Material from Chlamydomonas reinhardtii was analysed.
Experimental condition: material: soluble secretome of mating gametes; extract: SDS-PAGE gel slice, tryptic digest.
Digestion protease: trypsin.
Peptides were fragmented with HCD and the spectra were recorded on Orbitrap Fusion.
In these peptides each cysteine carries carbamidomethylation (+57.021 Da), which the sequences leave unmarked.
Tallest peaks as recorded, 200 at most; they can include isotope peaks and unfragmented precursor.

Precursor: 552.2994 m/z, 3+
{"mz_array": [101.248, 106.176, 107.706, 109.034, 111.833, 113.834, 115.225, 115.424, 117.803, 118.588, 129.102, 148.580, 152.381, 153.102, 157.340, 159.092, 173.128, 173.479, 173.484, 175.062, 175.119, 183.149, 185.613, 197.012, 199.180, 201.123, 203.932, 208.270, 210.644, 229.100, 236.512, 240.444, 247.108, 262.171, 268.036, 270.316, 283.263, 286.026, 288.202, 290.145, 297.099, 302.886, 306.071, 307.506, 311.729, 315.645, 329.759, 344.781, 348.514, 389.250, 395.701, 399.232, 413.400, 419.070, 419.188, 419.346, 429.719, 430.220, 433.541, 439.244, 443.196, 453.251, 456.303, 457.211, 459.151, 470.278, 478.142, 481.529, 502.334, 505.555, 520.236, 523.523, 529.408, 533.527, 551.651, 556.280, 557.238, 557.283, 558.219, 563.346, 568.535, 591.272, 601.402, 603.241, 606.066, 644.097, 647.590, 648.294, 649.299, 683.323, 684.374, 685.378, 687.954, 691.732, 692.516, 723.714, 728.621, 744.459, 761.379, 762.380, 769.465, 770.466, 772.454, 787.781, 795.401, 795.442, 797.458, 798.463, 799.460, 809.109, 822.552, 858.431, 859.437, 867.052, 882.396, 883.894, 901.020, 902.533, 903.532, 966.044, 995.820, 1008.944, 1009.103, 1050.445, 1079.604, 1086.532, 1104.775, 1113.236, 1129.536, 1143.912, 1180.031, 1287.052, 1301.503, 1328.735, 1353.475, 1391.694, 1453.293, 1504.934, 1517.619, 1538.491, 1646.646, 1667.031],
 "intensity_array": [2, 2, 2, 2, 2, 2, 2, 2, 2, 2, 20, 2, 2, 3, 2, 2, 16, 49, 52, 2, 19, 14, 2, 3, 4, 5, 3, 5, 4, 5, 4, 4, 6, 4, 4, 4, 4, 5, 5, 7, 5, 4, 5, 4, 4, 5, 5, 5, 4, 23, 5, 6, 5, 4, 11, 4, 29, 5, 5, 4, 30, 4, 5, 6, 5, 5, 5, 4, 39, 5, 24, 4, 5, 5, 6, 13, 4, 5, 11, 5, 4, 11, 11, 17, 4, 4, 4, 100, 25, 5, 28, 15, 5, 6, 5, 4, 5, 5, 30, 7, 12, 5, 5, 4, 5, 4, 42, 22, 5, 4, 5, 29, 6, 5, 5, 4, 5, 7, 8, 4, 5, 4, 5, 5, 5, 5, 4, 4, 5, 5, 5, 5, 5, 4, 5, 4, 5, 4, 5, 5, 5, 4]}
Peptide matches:
  KIPMVDLPLGATEDR (very strong, 99%)
Mods: none; Formula: C72H123N19O23S; Matched intensity: 43%; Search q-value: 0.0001
Peak assignments:
- y1, 175.119
- y2, 290.145
- y3, 419.188
- y4, 520.236
- y5, 591.272
- y6, 648.294
- y7, 761.379
- y8, 858.431
- y8++, 429.719
- y10, 1086.532
- b4, 470.278
- b6, 684.374
- b7, 797.458
- b7++, 399.232
- y6-H2O++, 315.645
- b4-NH3, 453.251
- b8-NH3++, 439.244
- a7, 769.465
- int. PMVD, 443.196
- int. PMVDL, 556.280
- y8++ isotope, 430.220
- int. PMVDL isotope, 557.283
- y6 isotope, 649.299
- b6 isotope, 685.378
- y7 isotope, 762.380
- a7 isotope, 770.466
- b7 isotope, 798.463
- b7 2nd isotope, 799.460
- y8 isotope, 859.437